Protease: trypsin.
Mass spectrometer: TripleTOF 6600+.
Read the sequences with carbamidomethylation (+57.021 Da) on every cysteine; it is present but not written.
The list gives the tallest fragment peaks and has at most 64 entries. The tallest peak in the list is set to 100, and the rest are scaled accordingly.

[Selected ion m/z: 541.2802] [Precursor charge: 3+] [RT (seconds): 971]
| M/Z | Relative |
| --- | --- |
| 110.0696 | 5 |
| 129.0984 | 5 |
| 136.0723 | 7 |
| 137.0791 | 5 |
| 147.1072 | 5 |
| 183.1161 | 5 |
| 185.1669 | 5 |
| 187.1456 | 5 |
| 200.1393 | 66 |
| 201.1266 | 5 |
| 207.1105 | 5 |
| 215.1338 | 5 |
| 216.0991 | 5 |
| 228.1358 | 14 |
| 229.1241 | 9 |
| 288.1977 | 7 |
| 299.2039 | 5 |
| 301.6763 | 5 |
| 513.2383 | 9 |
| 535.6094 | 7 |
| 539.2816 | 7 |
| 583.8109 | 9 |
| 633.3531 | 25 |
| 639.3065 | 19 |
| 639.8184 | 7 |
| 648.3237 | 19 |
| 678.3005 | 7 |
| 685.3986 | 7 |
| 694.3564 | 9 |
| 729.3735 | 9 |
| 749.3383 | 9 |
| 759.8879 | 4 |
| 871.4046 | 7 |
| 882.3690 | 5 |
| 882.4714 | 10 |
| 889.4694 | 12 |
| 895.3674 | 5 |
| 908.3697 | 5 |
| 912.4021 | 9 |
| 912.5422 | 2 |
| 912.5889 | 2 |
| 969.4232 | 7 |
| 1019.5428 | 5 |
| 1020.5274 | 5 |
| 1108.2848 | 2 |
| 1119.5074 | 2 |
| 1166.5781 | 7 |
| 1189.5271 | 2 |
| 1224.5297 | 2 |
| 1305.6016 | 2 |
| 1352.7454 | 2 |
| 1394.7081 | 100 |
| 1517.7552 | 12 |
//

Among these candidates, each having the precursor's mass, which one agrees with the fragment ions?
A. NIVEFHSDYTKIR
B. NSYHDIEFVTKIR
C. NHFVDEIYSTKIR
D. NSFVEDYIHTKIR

A, sequence NIVEFHSDYTKIR.

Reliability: high, 90%
Explained peaks:
H immonium	110.0696
a2	200.1393
b2	228.1358
y2	288.1977
a3	299.2039
parent-17^3	535.6094
y9^2	583.8109
y10-18^2	639.3065
y10-17^2	639.8184
y10^2	648.3237
y7	882.4714
y8	1019.5428
y9	1166.5781
b10-17	1189.5271
y11	1394.7081